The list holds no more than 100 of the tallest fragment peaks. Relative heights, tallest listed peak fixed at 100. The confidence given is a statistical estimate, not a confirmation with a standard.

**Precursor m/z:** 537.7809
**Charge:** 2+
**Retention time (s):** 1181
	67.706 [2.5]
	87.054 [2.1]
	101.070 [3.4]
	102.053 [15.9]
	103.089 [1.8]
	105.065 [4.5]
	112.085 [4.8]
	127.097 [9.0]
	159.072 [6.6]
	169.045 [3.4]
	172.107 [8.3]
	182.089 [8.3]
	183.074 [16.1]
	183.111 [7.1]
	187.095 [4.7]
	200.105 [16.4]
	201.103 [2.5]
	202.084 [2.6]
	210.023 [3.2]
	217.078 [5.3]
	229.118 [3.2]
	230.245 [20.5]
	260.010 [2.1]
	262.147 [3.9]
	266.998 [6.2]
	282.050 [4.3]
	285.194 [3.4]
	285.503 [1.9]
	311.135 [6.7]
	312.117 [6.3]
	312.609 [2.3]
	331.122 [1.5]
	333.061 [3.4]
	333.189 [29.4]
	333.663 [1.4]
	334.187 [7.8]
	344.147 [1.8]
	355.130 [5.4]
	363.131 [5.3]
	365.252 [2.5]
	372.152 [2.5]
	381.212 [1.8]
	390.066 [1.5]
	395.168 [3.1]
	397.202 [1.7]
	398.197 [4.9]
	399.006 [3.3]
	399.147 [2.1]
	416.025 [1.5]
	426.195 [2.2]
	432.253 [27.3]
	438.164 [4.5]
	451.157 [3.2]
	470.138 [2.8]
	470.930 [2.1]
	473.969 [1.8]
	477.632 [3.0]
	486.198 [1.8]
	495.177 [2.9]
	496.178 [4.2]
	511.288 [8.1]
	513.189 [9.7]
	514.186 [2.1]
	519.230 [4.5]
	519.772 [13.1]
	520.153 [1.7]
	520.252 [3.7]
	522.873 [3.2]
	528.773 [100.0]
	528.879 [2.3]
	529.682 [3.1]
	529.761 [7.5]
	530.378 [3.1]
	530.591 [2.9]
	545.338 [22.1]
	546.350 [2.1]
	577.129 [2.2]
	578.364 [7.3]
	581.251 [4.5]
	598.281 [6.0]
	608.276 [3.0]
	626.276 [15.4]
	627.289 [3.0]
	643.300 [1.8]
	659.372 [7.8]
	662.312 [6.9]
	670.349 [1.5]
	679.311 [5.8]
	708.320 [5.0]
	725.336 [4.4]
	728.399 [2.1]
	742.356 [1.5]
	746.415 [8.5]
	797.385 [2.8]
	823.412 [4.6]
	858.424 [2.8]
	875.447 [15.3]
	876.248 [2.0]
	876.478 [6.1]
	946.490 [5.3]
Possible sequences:
1) QAESNIVASR, 99%
Modified residues: none | Molecular formula: C43H75N15O17 | Calculated monoisotopic mass: 1073.5465 Da | Mass error: +0.7 ppm | Share of listed intensity explained: 55% | From protein: PGF-CTERM sorting domain-containing protein (HFX_2555, I3R7M6) | Location: 208-217 | Species: Haloferax mediterranei
Fragment ions:
87.054  immonium N
101.070  a1
102.053  immonium E
112.085  immonium R-NH3
172.107  a2
182.089  b2-H2O
183.074  b2-NH3
200.105  b2
262.147  y2
311.135  b3-H2O
312.117  b3-NH3
331.122  int. ESN
333.189  y3
399.147  b4-NH3
432.253  y4
513.189  b5-NH3
528.773  precursor-H2O++
545.338  y5
626.276  b6-NH3
643.300  b6
659.372  y6
725.336  b7-NH3
728.399  y7-H2O
742.356  b7
746.415  y7
858.424  y8-NH3
875.447  y8
946.490  y9

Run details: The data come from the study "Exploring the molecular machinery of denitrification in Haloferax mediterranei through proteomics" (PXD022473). Organism(s): Haloferax mediterranei ATCC 33500. Recorded for this sample: strain: R-4 (ATCC 33500); material: membrane fraction (detergent micelles); genotype: wild type; treatment: anaerobic with 50 mM nitrate (denitrifying); time: 6 days anaerobic incubation; medium: 20% salt water with 0.5% yeast extract; extract: Triton X-100 solubilised membrane proteins; method: reversed-phase peptide LC, positive ESI QTOF, Auto MS/MS. The digestion used trypsin. For these spectra the fragmentation method was CID.